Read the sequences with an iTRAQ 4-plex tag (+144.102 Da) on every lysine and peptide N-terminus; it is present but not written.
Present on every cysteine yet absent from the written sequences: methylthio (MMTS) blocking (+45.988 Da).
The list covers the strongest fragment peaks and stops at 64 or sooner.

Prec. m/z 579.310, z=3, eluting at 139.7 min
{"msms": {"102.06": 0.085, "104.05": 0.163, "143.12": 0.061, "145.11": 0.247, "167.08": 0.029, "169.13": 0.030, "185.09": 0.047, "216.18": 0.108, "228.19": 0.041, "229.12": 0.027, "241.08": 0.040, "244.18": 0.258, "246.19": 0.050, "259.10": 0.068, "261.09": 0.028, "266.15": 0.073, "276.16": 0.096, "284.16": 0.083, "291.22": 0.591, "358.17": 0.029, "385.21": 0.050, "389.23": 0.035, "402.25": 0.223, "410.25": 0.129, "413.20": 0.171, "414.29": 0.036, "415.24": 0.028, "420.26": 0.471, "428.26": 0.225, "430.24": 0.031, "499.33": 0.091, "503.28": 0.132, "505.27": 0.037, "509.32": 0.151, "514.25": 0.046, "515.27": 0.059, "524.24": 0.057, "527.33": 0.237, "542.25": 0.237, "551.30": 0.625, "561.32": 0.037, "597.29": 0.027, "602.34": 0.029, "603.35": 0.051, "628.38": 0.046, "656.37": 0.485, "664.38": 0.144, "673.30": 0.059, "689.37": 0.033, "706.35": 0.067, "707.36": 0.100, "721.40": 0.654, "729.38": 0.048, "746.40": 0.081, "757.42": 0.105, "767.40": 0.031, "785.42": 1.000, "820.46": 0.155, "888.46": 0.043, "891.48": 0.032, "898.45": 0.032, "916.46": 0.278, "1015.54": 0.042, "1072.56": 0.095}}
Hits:
* VPSVEEMVGLMEK (almost certain, 99%)
Monoisotopic mass: 1734.9140 Da
Matched intensity: 83%
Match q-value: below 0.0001
Taxon: Acidithiobacillus ferrooxidans
Precursor neutral mass: 1734.908 Da
Stretches of unproven order: P2-S3
Ion assignments: 291.22: y1, 420.26: y2, 551.30: y3, 276.16: y3 2+, 664.38: y4, 721.40: y5, 820.46: y6, 244.18: b1, 428.26: b3, 527.33: b4, 656.37: b5, 785.42: b6, 916.46: b7, 1015.54: b8, 1072.56: b9, 402.25: y2-H2O, 410.25: b3-H2O, 509.32: b4-H2O, 767.40: b6-H2O, 898.45: b7-H2O, 216.18: a1, 499.33: a4, 628.38: a5, 757.42: a6, 888.46: a7, 229.12: internal VE, 261.09: internal EM, 266.15: internal PSV-H2O, 284.16: internal PSV, 413.20: internal PSVE, 542.25: internal PSVEE, 102.06: immonium E, 104.05: immonium M, 145.11: tag ion

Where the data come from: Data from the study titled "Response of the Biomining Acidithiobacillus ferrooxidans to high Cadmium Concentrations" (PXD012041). The material is from Acidithiobacillus ferrooxidans ATCC 53993. Recorded for this sample: strain: ATCC 53993; material: cells; itraq mix: control (114), adapted to 100 mM CdSO4 (115), 60 min shock in 75 mM CdSO4 (116). The sample was digested using trypsin. Instrument: TripleTOF 5600.